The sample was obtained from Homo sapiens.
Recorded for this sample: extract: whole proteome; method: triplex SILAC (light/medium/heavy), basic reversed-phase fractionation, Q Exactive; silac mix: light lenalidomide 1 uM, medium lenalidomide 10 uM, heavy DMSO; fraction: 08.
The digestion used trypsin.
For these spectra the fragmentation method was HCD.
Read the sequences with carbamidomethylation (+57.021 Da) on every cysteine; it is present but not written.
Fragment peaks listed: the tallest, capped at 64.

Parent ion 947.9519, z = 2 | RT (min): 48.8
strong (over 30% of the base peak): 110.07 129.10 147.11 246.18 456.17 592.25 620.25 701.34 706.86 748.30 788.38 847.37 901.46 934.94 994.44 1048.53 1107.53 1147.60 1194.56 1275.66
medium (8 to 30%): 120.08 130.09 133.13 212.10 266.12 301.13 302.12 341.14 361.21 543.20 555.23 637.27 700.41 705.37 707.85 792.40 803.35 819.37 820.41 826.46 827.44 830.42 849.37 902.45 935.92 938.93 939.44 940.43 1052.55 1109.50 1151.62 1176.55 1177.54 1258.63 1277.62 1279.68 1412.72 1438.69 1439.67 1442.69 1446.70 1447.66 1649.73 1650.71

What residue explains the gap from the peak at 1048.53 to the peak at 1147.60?
The gap amounts to 99.07; the matching residue is valine (V) at residue mass 99.07.

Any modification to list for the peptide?
No reportable modification.

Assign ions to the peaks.
ion	m/z
imm(H)	110.07
imm(F)	120.08
y1-H2O	129.10
y1-NH3	130.09
y1	147.11
internal-PN	212.10
y2	246.18
internal-HQ	266.12
internal-YH	301.13
b3-H2O	302.12
internal-PNE	341.14
y3	361.21
internal-PNED	456.17
a5	592.25
b5	620.25
y6	701.34
y12^2+	706.86
b6	748.30
y7	788.38
b7	847.37
y8	901.46
precursor-NH3^2+	939.44
b8	994.44
y9	1048.53
b9	1107.53
y10	1147.60
b10-H2O	1176.55
b10-NH3	1177.54
b10	1194.56
y11-NH3	1258.63
y11	1275.66
y12	1412.72
b14	1649.73

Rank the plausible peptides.
MSTYHQVFLSPNEDVK
Assignment confidence: 0.99

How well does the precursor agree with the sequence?
Referenced to the computed m/z of 947.9538, the error is -2.0 ppm.